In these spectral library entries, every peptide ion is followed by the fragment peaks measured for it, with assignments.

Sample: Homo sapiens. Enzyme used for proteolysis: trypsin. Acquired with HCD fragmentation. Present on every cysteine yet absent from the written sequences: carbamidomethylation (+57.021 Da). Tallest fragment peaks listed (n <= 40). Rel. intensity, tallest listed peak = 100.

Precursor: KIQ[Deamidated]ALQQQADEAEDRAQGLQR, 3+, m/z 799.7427
"129.1018","87";
"175.1185","27" [y1];
"197.1643","28";
"242.1855","14" [b2];
"257.1234","7" [QQ internal];
"260.1057","9";
"314.1706","11" [IQ[Deamidated]A internal];
"353.2171","9" [b3-H2O];
"371.2276","11" [b3];
"414.2704","8" [a4];
"414.7419","23" [y7++];
"442.2636","9" [b4];
"472.2552","14" [y8++];
"527.3526","14" [a5];
"529.3345","10";
"555.3477","12" [b5];
"572.2950","16" [y10++];
"628.4004","12";
"636.8162","46" [y11++];
"672.3754","11" [y6];
"694.3292","9" [y12++];
"729.8477","23" [y13++];
"785.3659","11" [b14++];
"793.8767","20" [y14++];
"794.0656","12" [p-NH3+++];
"794.3881","25";
"794.7326","9";
"828.4764","14" [y7];
"849.3931","22" [y15-NH3++];
"857.9062","33" [y15++];
"912.9324","7" [y16-H2O++];
"913.4240","33" [y16-NH3++];
"921.9354","46" [y16++];
"978.4769","52" [y17++];
"1013.9950","53" [y18++];
"1069.5085","15" [y19-H2O++];
"1070.0092","26" [y19-NH3++];
"1078.5161","100" [y19++];
"1126.5477","8" [y10-NH3];
"1135.0585","41" [y20++]
Estimated confidence: 99%